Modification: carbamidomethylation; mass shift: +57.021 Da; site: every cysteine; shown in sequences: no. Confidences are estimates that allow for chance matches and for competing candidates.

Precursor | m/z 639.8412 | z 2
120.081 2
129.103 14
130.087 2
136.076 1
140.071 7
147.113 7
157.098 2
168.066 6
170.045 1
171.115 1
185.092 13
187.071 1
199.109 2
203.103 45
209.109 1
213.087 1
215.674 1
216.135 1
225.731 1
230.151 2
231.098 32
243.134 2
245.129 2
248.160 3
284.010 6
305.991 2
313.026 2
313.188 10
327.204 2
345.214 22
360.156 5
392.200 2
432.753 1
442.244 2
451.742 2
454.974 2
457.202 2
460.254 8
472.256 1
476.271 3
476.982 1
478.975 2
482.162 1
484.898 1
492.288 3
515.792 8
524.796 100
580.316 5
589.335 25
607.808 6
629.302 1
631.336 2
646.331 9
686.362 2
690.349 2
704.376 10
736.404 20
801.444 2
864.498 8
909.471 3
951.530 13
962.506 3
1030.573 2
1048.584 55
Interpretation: TEPSKFPFPTK (very strong)
Modified residues: none | Monoisotopic mass: 1277.6656 Da | Mass error: +1.8 ppm | Intensity explained: 84% | Backbone bonds with an ion: 9 of 10 | Protein match: AF4/FMR2 family member 4 (AFF4, Q9UHB7) | Location: 340-350 | Protein's organism: Homo sapiens | Measured neutral mass: 1277.668 Da | Residues the ladder does not order: T1-E2
Ion assignments:
m/z 147.113: y1
m/z 248.160: y2
m/z 345.214: y3
m/z 492.288: y4
m/z 589.335: y5
m/z 736.404: y6
m/z 864.498: y7
m/z 432.753: y7++
m/z 951.530: y8
m/z 476.271: y8++
m/z 1048.584: y9
m/z 524.796: y9++
m/z 231.098: b2
m/z 690.349: b6
m/z 129.103: y1-H2O
m/z 130.087: y1-NH3
m/z 230.151: y2-H2O
m/z 327.204: y3-H2O
m/z 1030.573: y9-H2O
m/z 515.792: y9-H2O++
m/z 580.316: y10-H2O++
m/z 213.087: b2-H2O
m/z 203.103: a2
m/z 157.098: internal-PS-CO
m/z 185.092: internal-PS
m/z 199.109: internal-PT
m/z 216.135: internal-SK
m/z 245.129: internal-FP
m/z 313.188: internal-PSK
m/z 392.200: internal-FPF
m/z 460.254: internal-PSKF
m/z 704.376: internal-PSKFPF
m/z 120.081: imm(F)

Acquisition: The sample was prepared from Homo sapiens. The digest was prepared with trypsin. Fragmentation = HCD.